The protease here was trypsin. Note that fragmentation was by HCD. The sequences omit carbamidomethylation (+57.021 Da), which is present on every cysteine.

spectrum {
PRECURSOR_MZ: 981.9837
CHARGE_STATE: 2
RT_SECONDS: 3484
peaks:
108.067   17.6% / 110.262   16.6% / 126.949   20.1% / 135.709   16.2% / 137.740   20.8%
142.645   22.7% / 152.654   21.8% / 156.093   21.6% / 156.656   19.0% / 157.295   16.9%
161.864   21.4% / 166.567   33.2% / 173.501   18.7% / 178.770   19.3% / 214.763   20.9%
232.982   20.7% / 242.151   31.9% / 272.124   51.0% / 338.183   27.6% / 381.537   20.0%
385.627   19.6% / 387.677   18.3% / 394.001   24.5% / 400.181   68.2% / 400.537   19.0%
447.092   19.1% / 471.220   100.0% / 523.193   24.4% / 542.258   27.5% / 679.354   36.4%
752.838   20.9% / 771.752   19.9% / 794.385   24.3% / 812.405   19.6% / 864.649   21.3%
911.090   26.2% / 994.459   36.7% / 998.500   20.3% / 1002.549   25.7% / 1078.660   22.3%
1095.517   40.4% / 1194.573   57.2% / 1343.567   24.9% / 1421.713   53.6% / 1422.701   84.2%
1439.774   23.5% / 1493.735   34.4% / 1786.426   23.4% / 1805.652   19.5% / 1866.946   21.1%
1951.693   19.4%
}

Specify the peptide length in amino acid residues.
The peptide has 18 residues.

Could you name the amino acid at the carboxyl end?
Residue: arginine (R).

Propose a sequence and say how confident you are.
1. (carb)-DIQAAGGIVTAEDLNNYR, 99%

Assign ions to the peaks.
338.183 = y2+ | 679.354 = y5+ | 794.385 = y6+ | 994.459 = y8+ | 1095.517 = y9+ | 1194.573 = y10+ | 1421.713 = y13+ | 272.124 = b2+ | 400.181 = b3+ | 471.220 = b4+ | 542.258 = b5+ | 1493.735 = b15-H2O+

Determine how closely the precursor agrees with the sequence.
A theoretical m/z of 981.9794 puts the error at +4.4 ppm.

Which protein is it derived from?
Glutathione hydrolase 1 proenzyme (GGT1, P19440), residues 240 to 257 (shared; other genes: 1).

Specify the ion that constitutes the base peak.
The annotation at m/z 471.220 is b4+, which stands for the first 4 residues (DIQA), charge 1+.

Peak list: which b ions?
b2, b3, b4 and b5.